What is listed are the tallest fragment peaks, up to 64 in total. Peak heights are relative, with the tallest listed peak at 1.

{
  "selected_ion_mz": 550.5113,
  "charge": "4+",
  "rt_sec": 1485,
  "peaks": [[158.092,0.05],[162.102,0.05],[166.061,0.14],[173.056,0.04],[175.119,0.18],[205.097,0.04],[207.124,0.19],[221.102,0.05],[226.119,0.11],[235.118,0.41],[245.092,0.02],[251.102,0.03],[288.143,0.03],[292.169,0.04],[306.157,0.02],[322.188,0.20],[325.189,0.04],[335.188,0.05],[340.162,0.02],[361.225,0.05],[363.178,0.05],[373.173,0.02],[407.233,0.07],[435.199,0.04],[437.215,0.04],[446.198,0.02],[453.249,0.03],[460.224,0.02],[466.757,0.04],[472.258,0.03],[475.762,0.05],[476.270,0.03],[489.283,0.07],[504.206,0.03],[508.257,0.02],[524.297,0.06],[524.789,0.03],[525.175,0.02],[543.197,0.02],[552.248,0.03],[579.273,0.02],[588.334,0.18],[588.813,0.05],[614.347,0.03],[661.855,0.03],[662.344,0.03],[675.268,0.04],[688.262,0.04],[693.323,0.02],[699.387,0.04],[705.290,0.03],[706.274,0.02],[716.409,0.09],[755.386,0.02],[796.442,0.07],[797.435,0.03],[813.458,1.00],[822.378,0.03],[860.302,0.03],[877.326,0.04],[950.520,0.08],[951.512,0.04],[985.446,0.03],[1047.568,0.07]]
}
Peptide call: GDYKD(-h2o)NSDFGAPHPQVQSVR
Estimated confidence: weak, 50%
Next best: GD(-h2o)YKDNSDFGAPHPQVQSVR [very weak, 15%]; GDYKDNSD(-h2o)FGAPHPQVQSVR [very weak, 10%]
Ion assignments under the best match: 158.092: y1-NH3, 173.056: b2, 175.119: y1, 205.097: internal FG, 207.124: internal PH-CO, 226.119: internal KD(-h2o), 235.118: internal PH, 306.157: internal APH, 325.189: internal PQV, 340.162: internal KD(-h2o)N, 361.225: y3, 363.178: internal HPQ, 407.233: y7++, 446.198: b4-H2O, 453.249: internal PQVQ, 466.757: y8-H2O++, 472.258: y4-NH3, 475.762: y8++, 489.283: y4, 504.206: internal DYKD(-h2o), 524.297: y9++, 579.273: y16+++, 661.855: y12++, 675.268: b6, 699.387: y6-NH3, 716.409: y6, 796.442: y7-NH3, 813.458: y7, 860.302: b8-NH3, 877.326: b8, 950.520: y8, 1047.568: y9

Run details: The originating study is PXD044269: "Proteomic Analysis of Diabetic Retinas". This sample is of Mus musculus origin. The study asks how diabetes changes the retinal proteome and O-glycoproteome in mice. Retinas from streptozotocin-induced diabetic and vehicle-treated control mice were taken 12 weeks after injection and analysed by global GeLC-MS/MS proteomics, with a separate O-glycan enriched workflow. Conditions of this sample: strain: C57BL/6J; material: retina; extract: global proteome (no glycan enrichment). The proteins had been digested by trypsin. Recorded with HCD fragmentation (instrument: LTQ Orbitrap Velos).